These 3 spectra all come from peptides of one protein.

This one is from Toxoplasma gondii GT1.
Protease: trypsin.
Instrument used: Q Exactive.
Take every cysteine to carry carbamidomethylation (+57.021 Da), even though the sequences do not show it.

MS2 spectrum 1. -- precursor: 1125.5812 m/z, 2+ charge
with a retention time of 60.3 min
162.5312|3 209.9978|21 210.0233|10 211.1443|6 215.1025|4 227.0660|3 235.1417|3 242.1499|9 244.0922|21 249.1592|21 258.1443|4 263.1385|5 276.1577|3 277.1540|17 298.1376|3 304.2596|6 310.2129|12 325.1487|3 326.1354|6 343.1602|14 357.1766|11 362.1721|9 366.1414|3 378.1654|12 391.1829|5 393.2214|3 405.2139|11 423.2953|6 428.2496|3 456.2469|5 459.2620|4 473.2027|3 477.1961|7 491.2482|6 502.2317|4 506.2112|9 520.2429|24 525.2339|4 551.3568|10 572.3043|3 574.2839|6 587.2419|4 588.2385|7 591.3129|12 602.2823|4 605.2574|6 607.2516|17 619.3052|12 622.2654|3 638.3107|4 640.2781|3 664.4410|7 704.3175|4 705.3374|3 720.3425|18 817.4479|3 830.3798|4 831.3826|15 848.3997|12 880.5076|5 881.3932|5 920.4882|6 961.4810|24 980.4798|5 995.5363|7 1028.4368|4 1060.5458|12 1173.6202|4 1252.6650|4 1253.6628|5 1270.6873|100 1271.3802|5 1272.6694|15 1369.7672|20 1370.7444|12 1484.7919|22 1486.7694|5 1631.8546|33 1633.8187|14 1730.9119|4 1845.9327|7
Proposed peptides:
1) YLQDVFDVPLVIQLTDDEK: very strong, 99%
Peak identities: 276.1577 (y2 +EK), 391.1829 (y3 +D), 506.2112 (y4 +D), 607.2516 (y5 +T), 720.3425 (y6 +L), 848.3997 (y7 +Q), 961.4810 (y8 +I), 1060.5458 (y9 +V), 1173.6202 (y10 +L), 1270.6873 (y11 +P), 1369.7672 (y12 +V), 1484.7919 (y13 +D), 1631.8546 (y14 +F), 1730.9119 (y15 +V), 1845.9327 (y16 +D), 277.1540 (b2 +YL), 405.2139 (b3 +Q), 520.2429 (b4 +D), 619.3052 (b5 +V), 881.3932 (b7 +FD), 980.4798 (b8 +V), 258.1443 (y2-H2O), 830.3798 (y7-H2O), 831.3826 (y7-NH3), 1252.6650 (y11-H2O), 1253.6628 (y11-NH3), 502.2317 (b4-H2O), 602.2823 (b5-NH3), 1272.6694 (b11-NH3), 249.1592 (a2), 591.3129 (a5), 211.1443 (internal-PL), 215.1025 (internal-DV), 242.1499 (internal-LQ), 244.0922 (internal-QD), 310.2129 (internal-VPL), 343.1602 (internal-QDV), 357.1766 (internal-LQD), 362.1721 (internal-DVF), 423.2953 (internal-PLVI), 456.2469 (internal-LQDV), 477.1961 (internal-DVFD), 551.3568 (internal-PLVIQ), 664.4410 (internal-PLVIQL)

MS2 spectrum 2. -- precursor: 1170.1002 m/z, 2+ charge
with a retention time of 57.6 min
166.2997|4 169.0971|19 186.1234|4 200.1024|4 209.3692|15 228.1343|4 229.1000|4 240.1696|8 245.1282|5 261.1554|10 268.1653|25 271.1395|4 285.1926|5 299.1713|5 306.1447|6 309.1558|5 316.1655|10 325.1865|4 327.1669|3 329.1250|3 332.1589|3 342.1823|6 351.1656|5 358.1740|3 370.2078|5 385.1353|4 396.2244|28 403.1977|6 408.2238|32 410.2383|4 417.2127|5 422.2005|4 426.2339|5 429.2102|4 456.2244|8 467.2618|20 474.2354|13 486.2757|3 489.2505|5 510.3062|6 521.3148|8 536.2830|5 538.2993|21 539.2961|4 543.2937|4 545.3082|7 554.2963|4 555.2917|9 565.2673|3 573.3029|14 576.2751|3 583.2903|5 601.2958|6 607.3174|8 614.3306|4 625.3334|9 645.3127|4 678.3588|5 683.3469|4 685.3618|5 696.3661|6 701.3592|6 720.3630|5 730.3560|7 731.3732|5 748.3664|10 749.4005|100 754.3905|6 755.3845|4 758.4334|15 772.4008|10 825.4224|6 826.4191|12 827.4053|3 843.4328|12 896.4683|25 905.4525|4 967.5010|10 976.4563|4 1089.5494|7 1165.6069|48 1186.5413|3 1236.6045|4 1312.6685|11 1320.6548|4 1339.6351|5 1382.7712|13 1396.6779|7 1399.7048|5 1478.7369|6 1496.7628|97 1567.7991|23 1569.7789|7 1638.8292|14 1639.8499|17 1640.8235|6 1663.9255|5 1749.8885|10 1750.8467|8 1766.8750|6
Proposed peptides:
1) SAFPAVQAAPSFPTAFPMIFGGK: very strong, 99%
Peak identities: 261.1554 (y3 +GGK), 408.2238 (y4 +F), 521.3148 (y5 +I), 749.4005 (y7 +PM), 896.4683 (y8 +F), 967.5010 (y9 +A), 1165.6069 (y11 +PT), 1312.6685 (y12 +F), 1399.7048 (y13 +S), 1496.7628 (y14 +P), 1567.7991 (y15 +A), 1638.8292 (y16 +A), 1766.8750 (y17 +Q), 306.1447 (b3 +SAF), 403.1977 (b4 +P), 474.2354 (b5 +A), 573.3029 (b6 +V), 701.3592 (b7 +Q), 772.4008 (b8 +A), 843.4328 (b9 +A), 186.1234 (y2-H2O), 1478.7369 (y14-H2O), 1749.8885 (y17-NH3), 456.2244 (b5-H2O), 555.2917 (b6-H2O), 683.3469 (b7-H2O), 754.3905 (b8-H2O), 825.4224 (b9-H2O), 826.4191 (b9-NH3), 545.3082 (a6), 169.0971 (internal-PA), 200.1024 (internal-QA), 228.1343 (internal-VQ), 229.1000 (internal-PM), 245.1282 (internal-FP), 268.1653 (internal-PAV), 271.1395 (internal-QAA), 299.1713 (internal-AVQ), 316.1655 (internal-AFP), 327.1669 (internal-AAPS), 332.1589 (internal-PSF), 342.1823 (internal-PMI), 370.2078 (internal-AVQA), 396.2244 (internal-PAVQ), 417.2127 (internal-FPTA), 429.2102 (internal-PSFP), 467.2618 (internal-PAVQA), 489.2505 (internal-FPMI), 538.2993 (internal-PAVQAA), 601.2958 (internal-PSFPTA)

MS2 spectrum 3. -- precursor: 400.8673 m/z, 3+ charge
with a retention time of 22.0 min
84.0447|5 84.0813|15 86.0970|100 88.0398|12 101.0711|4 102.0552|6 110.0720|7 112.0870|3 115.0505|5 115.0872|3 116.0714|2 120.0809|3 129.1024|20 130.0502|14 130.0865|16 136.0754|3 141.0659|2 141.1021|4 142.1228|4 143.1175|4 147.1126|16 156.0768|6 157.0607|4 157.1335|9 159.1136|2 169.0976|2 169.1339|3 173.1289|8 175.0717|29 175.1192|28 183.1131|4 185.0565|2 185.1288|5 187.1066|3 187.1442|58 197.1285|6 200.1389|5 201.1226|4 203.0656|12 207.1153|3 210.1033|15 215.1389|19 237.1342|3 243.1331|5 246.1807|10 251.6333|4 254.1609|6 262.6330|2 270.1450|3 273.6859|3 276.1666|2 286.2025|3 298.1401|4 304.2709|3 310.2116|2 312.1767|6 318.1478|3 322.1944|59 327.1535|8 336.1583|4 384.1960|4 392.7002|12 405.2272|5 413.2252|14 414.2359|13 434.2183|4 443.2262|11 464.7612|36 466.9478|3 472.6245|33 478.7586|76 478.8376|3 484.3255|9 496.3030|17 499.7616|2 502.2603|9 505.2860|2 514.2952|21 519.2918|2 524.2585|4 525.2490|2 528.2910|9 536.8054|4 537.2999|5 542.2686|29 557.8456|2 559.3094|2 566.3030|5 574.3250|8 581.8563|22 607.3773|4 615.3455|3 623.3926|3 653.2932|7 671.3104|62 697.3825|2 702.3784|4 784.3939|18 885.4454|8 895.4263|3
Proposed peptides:
1) DSLTLEETHR: very strong, 99%
Peak identities: 175.1192 (y1 +R), 312.1767 (y2 +H), 413.2252 (y3 +T), 207.1153 (y3++), 542.2686 (y4 +E), 671.3104 (y5 +E), 336.1583 (y5++), 784.3939 (y6 +L), 392.7002 (y6++), 885.4454 (y7 +T), 443.2262 (y7++), 499.7616 (y8++ +L), 203.0656 (b2 +DS), 524.2585 (y4-H2O), 262.6330 (y4-H2O++), 653.2932 (y5-H2O), 327.1535 (y5-H2O++), 434.2183 (y7-H2O++), 185.0565 (b2-H2O), 298.1401 (b3-H2O), 88.0398 (a1), 175.0717 (a2), 84.0447 (immonium E-H2O), 86.0970 (immonium L/I), 102.0552 (immonium E), 110.0720 (immonium H), 112.0870 (immonium R-NH3)

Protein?
Tryptophan--tRNA ligase, cytoplasmic (TGGT1_288360, A0A125YPX8).

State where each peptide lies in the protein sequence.
YLQDVFDVPLVIQLTDDEK (400-418), DSLTLEETHR (423-432), SAFPAVQAAPSFPTAFPMIFGGK (494-516).

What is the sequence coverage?
The protein has 689 residues and they cover 52 of them (8%).